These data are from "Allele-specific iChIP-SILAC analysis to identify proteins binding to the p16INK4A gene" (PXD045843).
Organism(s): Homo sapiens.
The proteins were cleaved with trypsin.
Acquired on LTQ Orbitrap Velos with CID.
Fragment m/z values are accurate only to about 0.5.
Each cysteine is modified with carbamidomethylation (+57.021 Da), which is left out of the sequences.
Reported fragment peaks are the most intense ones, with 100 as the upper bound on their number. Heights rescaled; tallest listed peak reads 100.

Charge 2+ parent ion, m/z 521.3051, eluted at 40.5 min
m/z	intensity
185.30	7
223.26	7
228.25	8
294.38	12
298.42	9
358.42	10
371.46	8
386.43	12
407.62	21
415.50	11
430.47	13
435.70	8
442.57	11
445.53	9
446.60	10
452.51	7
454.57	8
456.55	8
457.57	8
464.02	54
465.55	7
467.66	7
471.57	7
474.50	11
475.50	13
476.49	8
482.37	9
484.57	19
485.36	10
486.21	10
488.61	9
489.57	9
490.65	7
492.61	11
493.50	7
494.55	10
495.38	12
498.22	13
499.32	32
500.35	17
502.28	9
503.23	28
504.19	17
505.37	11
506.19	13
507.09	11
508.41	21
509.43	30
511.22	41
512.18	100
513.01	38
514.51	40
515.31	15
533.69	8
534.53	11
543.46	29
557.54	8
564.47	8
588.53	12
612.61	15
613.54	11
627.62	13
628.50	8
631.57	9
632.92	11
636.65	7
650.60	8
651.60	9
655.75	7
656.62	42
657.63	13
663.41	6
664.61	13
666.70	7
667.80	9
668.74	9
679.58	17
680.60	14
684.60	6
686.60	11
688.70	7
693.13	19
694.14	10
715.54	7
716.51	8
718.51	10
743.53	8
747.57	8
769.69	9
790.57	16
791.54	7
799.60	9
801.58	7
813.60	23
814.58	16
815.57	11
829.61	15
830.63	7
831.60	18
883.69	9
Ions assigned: 386.43 (b4); 430.47 (y3); 442.57 (y7++); 482.37 (b5-NH3); 499.32 (b5); 512.18 (precursor-H2O++); 543.46 (y4); 612.61 (b6); 656.62 (y5); 657.63 (y5 iso1); 769.69 (y6); 883.69 (y7)
Call: ASNLLLNYK[Label:13C(6)]
Confidence: very high, 98%
PTMs: a heavy SILAC label on K9 | Mass error: -0.5 ppm | Intensity explained: 21% | Observed mass: 1040.596 Da | Stretches of unproven order: A1-S2, N7-K9